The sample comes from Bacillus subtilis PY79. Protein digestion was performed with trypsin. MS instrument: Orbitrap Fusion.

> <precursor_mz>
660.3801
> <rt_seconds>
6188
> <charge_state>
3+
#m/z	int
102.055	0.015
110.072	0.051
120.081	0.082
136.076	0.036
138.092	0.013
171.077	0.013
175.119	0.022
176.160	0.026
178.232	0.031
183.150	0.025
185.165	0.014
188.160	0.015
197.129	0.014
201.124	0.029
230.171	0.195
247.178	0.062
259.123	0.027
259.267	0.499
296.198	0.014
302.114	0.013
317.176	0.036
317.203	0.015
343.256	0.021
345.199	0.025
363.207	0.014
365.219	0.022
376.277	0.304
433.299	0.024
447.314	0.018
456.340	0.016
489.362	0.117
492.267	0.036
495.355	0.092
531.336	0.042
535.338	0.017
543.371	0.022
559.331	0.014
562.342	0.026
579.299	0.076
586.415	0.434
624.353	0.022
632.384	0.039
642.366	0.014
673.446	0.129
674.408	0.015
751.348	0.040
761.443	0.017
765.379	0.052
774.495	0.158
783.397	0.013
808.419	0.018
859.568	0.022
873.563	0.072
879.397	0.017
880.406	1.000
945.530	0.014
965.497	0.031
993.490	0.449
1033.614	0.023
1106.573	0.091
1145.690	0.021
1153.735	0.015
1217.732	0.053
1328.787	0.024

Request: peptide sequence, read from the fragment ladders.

Precursor neutral mass is 1978.118 Da (m/z 660.3801, charge state 3+).

Reading from the C-terminal end, the y series starts at water plus a proton (19.018):
y1 376.277: +357.259 = K(+229.16)
y2 489.362: +113.085 = L/I
y3 586.415: +97.053 = P
y4 673.446: +87.031 = S
y5 774.495: +101.049 = T
y6 873.563: +99.068 = V
End of the y ladder to MH+: 1105.56 = an unresolved gap

b series read N-terminus first; origin at a proton (1.007):
b1 345.199: +344.192 = D with the terminal +229.16
b2 492.267: +147.068 = F
b3 579.299: +87.032 = S
b4 765.379: +186.080 = W
b5 880.406: +115.027 = D
b6 993.490: +113.084 = L/I
b7 1106.573: +113.083 = L/I

With a calculated mass of 1978.118 Da, (+229.16)-DFSWDIIVTSPLK(+229.16) is the matched peptide. These steps cannot tell L from I.

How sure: 99%
Identified fragments:
| m/z | ion |
|---|---|
| 120.081 | Imm-F |
| 201.124 | int. VT |
| 230.171 | cleaved tag |
| 302.114 | int. WD |
| 317.203 | a1 |
| 345.199 | b1 |
| 376.277 | y1 |
| 489.362 | y2 |
| 492.267 | b2 |
| 579.299 | b3 |
| 586.415 | y3 |
| 673.446 | y4 |
| 765.379 | b4 |
| 774.495 | y5 |
| 873.563 | y6 |
| 880.406 | b5 |
| 965.497 | a6 |
| 993.490 | b6 |
| 1106.573 | b7 |